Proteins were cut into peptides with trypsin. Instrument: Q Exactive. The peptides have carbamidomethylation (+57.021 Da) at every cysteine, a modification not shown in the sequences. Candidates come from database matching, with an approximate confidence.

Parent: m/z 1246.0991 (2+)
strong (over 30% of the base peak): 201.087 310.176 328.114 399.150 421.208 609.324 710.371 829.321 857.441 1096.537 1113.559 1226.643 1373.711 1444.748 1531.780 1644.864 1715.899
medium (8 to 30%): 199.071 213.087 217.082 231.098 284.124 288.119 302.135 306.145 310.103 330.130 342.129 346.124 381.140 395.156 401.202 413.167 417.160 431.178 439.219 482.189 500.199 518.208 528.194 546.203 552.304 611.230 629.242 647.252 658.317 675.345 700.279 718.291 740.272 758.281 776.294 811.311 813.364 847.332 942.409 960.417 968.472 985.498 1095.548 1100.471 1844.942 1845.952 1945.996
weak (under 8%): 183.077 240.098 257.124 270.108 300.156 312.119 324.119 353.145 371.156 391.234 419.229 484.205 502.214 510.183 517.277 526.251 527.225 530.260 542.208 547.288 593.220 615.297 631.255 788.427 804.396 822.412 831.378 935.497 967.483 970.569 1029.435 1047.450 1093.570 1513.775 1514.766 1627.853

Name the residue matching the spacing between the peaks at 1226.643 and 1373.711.
Gap of 147.068 observed, consistent with residue mass 147.068 for phenylalanine (F).

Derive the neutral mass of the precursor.
Result 2490.184 Da; calc: (m/z − 1.00728) × 2.

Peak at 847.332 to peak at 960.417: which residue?
Delta = 113.085; match: leucine or isoleucine (L/I) (residue mass 113.084).

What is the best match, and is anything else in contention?
ESEAETEALSAFIQQFTGIEYK 0.99

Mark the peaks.
int EA-H2O 183.077
b2-H2O 199.071
int EA 201.087
int ET-H2O 213.087
b2 217.082
int ET 231.098
int QQ 257.124
int SEA-H2O 270.108
int AET-H2O 284.124
int SEA 288.119
int GIE 300.156
int AET 302.135
int SAF 306.145
y2 310.176
int EAE-H2O 312.119
b3-H2O 328.114
int EAE 330.130
b3 346.124
b4-H2O 399.150
int EALS 401.202
b4 417.160
int LSAF 419.229
y3-H2O 421.208
int EAET 431.178
y3 439.219
int FIQQ 517.277
a5 518.208
b5-H2O 528.194
b5 546.203
y4 552.304
y5 609.324
b6-H2O 629.242
b6 647.252
y6 710.371
b7-H2O 758.281
b7 776.294
b8-H2O 829.321
b8 847.332
y7 857.441
b9-H2O 942.409
b9 960.417
y8-H2O 967.483
y8-NH3 968.472
y8 985.498
b10-H2O 1029.435
b10 1047.450
y9-H2O 1095.548
y9-NH3 1096.537
b11-H2O 1100.471
y9 1113.559
y10 1226.643
y11 1373.711
y12 1444.748
y13-H2O 1513.775
y13-NH3 1514.766
y13 1531.780
y14 1644.864
y15 1715.899
y16 1844.942
y16 isotope 1845.952
y17 1945.996

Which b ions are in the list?
b2, b3, b4, b5, b6, b7, b8, b9 and b10.